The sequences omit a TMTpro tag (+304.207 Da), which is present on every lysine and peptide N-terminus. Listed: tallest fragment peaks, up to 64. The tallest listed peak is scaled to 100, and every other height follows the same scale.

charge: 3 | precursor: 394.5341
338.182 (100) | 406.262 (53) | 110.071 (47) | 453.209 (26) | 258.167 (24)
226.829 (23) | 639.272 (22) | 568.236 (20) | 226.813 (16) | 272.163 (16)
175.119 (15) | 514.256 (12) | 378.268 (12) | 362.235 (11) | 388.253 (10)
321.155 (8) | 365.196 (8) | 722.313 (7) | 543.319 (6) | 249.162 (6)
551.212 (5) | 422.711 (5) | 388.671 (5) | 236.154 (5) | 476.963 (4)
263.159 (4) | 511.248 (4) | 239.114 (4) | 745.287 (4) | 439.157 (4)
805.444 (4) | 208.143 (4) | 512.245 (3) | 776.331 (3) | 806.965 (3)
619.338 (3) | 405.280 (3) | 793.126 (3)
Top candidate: THAN[Deamidated]DYR 99%
Modified residues: deamidation on N4; Chemical formula: C44[13C]7H77N13[15N]2O17; Bonds covered: 6 of 6; Neutral mass: 1180.580 Da; Order not shown by the fragments: none
Explained peaks: 110.071 = immonium H; 175.119 = y1; 263.159 = b2-H2O²⁺; 272.163 = b2²⁺; 321.155 = y2-NH3; 338.182 = y2; 365.196 = b4²⁺; 378.268 = a1; 388.671 = y6²⁺; 406.262 = b1; 422.711 = b5²⁺; 439.157 = internal HAN[Deamidated]D; 453.209 = y3; 543.319 = b2; 551.212 = y4-NH3; 568.236 = y4; 639.272 = y5; 776.331 = y6

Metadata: Protease used: trypsin. Recorded on Orbitrap Fusion Lumos.